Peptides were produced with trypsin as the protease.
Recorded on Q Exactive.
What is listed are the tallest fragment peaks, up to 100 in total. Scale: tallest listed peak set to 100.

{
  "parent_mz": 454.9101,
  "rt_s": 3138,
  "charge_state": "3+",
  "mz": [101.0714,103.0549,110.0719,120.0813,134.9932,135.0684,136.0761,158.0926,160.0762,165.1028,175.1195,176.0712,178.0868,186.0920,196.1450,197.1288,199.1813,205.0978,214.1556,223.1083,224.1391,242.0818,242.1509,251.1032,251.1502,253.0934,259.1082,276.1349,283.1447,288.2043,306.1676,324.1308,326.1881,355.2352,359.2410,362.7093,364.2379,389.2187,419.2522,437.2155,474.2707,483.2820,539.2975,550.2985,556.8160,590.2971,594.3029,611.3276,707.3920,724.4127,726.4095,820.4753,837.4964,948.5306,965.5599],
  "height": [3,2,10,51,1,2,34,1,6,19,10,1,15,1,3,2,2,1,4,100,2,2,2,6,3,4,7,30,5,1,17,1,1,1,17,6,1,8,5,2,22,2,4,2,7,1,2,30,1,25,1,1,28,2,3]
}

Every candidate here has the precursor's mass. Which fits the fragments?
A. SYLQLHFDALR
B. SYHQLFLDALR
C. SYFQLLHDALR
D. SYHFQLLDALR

The answer is C. Looking at matched b and y ions, we get 6 for A, 6 for B, 14 for C and 6 for D.

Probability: 0.99
Ion assignments: 223.1083 a2+, 120.0813 immonium F, 136.0761 immonium Y, 276.1349 int(FQ), 611.3276 y5+, 837.4964 y7+, 724.4127 y6+, 474.2707 y4+, 306.1676 y5++, 359.2410 y3+, 175.1195 y1+, 110.0719 immonium H, 389.2187 int(FQL), 556.8160 y9++, 251.1032 b2+, 362.7093 y6++, 419.2522 y7++, 253.0934 int(HD), 214.1556 int(QL-CO), 965.5599 y8+, 101.0714 immonium Q, 251.1502 int(LH), 483.2820 y8++, 437.2155 int(LHDA), 242.1509 int(QL), 594.3029 y5-NH3+, 948.5306 y8-NH3+, 288.2043 y2+, 355.2352 int(QLL), 158.0926 y1-NH3+, 707.3920 y6-NH3+, 324.1308 int(HDA), 364.2379 int(LLH), 820.4753 y7-NH3+